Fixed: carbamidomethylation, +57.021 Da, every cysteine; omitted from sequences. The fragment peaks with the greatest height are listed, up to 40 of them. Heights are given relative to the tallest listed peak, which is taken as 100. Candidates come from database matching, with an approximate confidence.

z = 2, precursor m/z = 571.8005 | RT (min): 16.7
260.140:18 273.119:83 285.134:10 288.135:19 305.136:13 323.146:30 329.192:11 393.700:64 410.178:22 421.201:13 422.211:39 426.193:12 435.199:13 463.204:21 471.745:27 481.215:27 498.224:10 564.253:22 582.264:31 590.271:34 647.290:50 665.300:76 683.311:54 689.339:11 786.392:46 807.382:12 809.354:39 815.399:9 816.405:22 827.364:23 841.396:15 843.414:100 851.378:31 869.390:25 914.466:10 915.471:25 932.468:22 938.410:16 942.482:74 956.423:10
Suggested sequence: TVVGPVCTPGR
Estimated probability: 99%
Modifications: only the fixed ones; Molecular formula: C48H83N15O15S; Calculated mass: 1141.5914 Da; Precursor error: -4.3 ppm; Bonds covered: 6 of 10; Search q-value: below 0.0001; Source protein: Nucleotidyltransferase family protein (MXAN_1047, Q1DDG5); Position in protein: 324-334; Species: Myxococcus xanthus; Stretches of unproven order: T1-V2, C7-T8, P9-R11
Annotated peaks: y3 (329.192), y7 2+ (393.700), y8 2+ (422.211), y9 2+ (471.745), y5 (590.271), y6 (689.339), y7 (786.392), y8 (843.414), y9 (942.482)

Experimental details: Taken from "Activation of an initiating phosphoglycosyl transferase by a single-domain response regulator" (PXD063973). The sample derives from Myxococcus xanthus DK 1622. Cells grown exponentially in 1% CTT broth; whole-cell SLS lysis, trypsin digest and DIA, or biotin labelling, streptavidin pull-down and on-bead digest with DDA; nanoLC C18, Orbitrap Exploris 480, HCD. Recorded for this sample: strain: DK1622 background; material: cells. Digest: trypsin. MS/MS on Orbitrap Exploris 480, fragmentation by HCD.